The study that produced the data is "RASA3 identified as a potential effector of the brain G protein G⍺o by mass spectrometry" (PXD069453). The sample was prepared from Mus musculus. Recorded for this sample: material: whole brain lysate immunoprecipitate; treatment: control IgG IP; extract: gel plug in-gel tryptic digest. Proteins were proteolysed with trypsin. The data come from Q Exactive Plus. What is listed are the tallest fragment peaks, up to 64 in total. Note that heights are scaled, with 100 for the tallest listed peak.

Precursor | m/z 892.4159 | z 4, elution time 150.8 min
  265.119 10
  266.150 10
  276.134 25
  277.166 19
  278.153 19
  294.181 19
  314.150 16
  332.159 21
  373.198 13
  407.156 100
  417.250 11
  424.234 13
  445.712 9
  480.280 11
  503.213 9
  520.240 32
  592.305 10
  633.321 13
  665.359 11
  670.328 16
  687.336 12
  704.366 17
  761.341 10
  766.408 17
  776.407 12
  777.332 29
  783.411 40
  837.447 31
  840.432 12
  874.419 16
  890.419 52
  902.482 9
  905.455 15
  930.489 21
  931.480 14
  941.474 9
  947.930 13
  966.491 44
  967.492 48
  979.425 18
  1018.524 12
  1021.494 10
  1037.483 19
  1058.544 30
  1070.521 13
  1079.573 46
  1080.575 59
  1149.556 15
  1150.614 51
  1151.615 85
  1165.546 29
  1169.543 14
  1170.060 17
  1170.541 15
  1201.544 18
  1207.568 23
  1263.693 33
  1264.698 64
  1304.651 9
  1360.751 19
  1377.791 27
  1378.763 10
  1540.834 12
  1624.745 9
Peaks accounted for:
* 278.153 = y2
* 445.712 = b7^2
* 592.305 = y5
* 777.332 = b6
* 840.432 = y7
* 890.419 = b7
* 941.474 = y8
* 979.425 = y17^2
* 1037.483 = b8
* 1070.521 = y9
* 1165.546 = b9
* 1169.543 = y21-CH4SO^2
* 1201.544 = y21^2
* 1207.568 = y10
* 1624.745 = y14
First choice: FRC[Carbamidomethyl]P[Oxidation]EALFQPSFLGM[Oxidation]ESC[Carbamidomethyl]GIHETTFNSIMK (confidence 0.35)
Observed mass: 3565.634 Da